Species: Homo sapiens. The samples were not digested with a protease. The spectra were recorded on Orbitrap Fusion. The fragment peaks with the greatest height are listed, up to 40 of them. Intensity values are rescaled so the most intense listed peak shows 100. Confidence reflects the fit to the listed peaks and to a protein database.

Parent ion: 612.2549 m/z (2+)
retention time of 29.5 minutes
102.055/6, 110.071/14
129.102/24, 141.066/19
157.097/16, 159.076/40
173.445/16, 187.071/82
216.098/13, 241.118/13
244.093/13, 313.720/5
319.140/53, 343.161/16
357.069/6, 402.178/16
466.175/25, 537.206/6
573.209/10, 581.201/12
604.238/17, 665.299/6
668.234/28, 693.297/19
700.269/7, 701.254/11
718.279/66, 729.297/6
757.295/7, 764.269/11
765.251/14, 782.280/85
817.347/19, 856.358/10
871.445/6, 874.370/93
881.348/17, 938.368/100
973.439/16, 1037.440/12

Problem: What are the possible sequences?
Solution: GEVGVNSDM[Oxidation]HY (99%)

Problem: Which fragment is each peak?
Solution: 319.140 -> y_2, 466.175 -> y_3, 581.201 -> y_4, 668.234 -> y_5, 782.280 -> y_6, 881.348 -> y_7, 938.368 -> y_8, 1037.440 -> y_9, 187.071 -> b_2, 343.161 -> b_4, 402.178 -> y_3-CH4SO, 604.238 -> y_5-CH4SO, 718.279 -> y_6-CH4SO, 764.269 -> y_6-H2O, 765.251 -> y_6-NH3, 817.347 -> y_7-CH4SO, 874.370 -> y_8-CH4SO, 973.439 -> y_9-CH4SO, 159.076 -> a_2, 129.102 -> internal-VG-CO, 157.097 -> internal-VG, 102.055 -> E immonium, 110.071 -> H immonium